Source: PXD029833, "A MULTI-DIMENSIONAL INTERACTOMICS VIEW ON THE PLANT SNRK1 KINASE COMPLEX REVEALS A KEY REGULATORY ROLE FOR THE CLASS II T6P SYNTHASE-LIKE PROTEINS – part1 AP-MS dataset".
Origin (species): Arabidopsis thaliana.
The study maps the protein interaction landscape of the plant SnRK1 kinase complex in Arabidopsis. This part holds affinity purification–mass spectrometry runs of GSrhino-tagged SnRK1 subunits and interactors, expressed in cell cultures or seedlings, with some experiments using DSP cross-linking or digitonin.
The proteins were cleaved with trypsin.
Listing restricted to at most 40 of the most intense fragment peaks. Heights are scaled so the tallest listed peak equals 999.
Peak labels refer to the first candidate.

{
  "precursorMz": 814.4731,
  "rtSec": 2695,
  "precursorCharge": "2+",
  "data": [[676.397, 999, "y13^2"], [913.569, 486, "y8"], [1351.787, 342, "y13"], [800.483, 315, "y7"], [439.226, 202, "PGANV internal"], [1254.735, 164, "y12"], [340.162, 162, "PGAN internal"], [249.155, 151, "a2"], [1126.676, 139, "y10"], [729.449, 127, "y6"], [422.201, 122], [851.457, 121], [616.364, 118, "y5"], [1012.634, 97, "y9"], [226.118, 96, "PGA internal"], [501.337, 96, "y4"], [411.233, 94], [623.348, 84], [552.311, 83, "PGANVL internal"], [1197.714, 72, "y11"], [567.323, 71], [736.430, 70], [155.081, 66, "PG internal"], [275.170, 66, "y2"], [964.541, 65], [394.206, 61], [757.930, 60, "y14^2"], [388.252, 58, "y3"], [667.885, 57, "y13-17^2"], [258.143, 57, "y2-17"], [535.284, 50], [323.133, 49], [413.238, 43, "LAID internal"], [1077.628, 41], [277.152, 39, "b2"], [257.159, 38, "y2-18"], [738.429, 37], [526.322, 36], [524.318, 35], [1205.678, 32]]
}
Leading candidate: LYPGANVLAIDLLQK
Certainty: 0.99
Molecular formula: C76H126N18O21 | Monoisotopic mass: 1626.9345 Da | Mass error: -1.7 ppm | Explained intensity: 81% | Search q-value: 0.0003 | Source protein: Mitogen-activated protein kinase 2 (MPK2, Q39022) | Measured neutral mass: 1626.932 Da | Stretches of unproven order: Q14-K15